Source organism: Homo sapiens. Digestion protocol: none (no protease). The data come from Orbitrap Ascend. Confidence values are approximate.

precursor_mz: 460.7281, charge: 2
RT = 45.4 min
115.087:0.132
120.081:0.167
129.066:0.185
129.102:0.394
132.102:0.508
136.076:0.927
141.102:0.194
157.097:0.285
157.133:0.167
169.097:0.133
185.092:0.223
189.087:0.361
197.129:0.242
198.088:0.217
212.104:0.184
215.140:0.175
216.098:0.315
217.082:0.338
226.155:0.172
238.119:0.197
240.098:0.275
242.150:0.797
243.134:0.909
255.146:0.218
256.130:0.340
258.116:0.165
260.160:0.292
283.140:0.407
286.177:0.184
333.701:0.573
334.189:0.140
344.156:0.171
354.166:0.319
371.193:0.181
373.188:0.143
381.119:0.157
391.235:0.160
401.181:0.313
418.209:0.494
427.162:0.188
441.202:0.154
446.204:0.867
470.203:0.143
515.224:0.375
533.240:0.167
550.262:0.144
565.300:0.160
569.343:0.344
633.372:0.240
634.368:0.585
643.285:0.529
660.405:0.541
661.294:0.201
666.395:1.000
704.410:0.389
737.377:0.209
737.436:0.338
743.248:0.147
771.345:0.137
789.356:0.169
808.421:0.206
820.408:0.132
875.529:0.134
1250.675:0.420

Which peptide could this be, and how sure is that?
YGGPASQQL (confidence 0.98)

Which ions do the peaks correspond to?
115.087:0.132 ?
120.081:0.167 ?
129.066:0.185 ?
129.102:0.394 ?
132.102:0.508 y1
136.076:0.927 Y immonium
141.102:0.194 ?
157.097:0.285 ?
157.133:0.167 ?
169.097:0.133 ?
185.092:0.223 ?
189.087:0.361 ?
197.129:0.242 ?
198.088:0.217 ?
212.104:0.184 internal GGP
215.140:0.175 ?
216.098:0.315 ?
217.082:0.338 ?
226.155:0.172 ?
238.119:0.197 internal PAS-H2O
240.098:0.275 ?
242.150:0.797 y2-H2O
243.134:0.909 y2-NH3
255.146:0.218 ?
256.130:0.340 internal PAS
258.116:0.165 ?
260.160:0.292 y2
283.140:0.407 internal GGPA
286.177:0.184 ?
333.701:0.573 ?
334.189:0.140 ?
344.156:0.171 internal SQQ
354.166:0.319 ?
371.193:0.181 y3-NH3
373.188:0.143 ?
381.119:0.157 ?
391.235:0.160 ?
401.181:0.313 ?
418.209:0.494 a5
427.162:0.188 ?
441.202:0.154 ?
446.204:0.867 b5
470.203:0.143 ?
515.224:0.375 b6-H2O
533.240:0.167 b6
550.262:0.144 ?
565.300:0.160 ?
569.343:0.344 ?
633.372:0.240 ?
634.368:0.585 ?
643.285:0.529 b7-H2O
660.405:0.541 ?
661.294:0.201 b7
666.395:1.000 ?
704.410:0.389 ?
737.377:0.209 ?
737.436:0.338 ?
743.248:0.147 ?
771.345:0.137 b8-H2O
789.356:0.169 b8
808.421:0.206 ?
820.408:0.132 ?
875.529:0.134 ?
1250.675:0.420 ?
Likely co-fragmented peptide: LATASSPKF, charge 2, m/z 461.26; its peaks: 286.177 b3 | 391.235 y3 | 565.300 y5 | 808.421 y8